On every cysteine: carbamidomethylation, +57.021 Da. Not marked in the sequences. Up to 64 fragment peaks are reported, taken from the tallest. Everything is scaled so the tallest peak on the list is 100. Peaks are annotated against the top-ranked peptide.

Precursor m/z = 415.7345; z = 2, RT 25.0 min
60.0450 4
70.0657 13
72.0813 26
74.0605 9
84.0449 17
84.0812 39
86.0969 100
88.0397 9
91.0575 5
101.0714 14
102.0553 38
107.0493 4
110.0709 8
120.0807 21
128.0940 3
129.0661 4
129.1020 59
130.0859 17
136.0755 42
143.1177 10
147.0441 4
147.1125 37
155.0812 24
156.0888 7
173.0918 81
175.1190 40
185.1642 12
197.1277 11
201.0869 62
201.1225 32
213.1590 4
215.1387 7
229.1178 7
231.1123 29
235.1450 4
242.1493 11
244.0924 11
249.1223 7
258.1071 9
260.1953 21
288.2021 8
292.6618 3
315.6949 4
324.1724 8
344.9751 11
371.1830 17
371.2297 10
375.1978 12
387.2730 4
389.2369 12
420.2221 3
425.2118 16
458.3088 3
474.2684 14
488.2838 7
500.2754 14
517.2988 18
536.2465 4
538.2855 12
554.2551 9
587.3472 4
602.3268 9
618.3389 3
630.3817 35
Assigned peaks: 147.11 is y(1) +K; 260.20 is y(2) +L; 389.24 is y(3) +E; 517.30 is y(4) +Q; 630.38 is y(5) +I; 315.69 is y(5)++; 201.09 is b(2) +AE; 129.10 is y(1)-H2O; 130.09 is y(1)-NH3; 371.23 is y(3)-H2O; 500.28 is y(4)-NH3; 173.09 is a(2); 84.04 is imm. E-H2O; 84.08 is imm. K-NH3; 86.10 is imm. L/I; 101.07 is imm. Q; 102.06 is imm. E
Likeliest peptide: AEIQELK (confidence 50%); alternatively AELQELK (confidence 50%)
Measured neutral mass: 829.454 Da

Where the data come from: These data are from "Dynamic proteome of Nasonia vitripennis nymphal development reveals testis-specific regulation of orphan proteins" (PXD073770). The analysed material came from Nasonia vitripennis. enzyme=trypsin. Instrument = Q Exactive HF.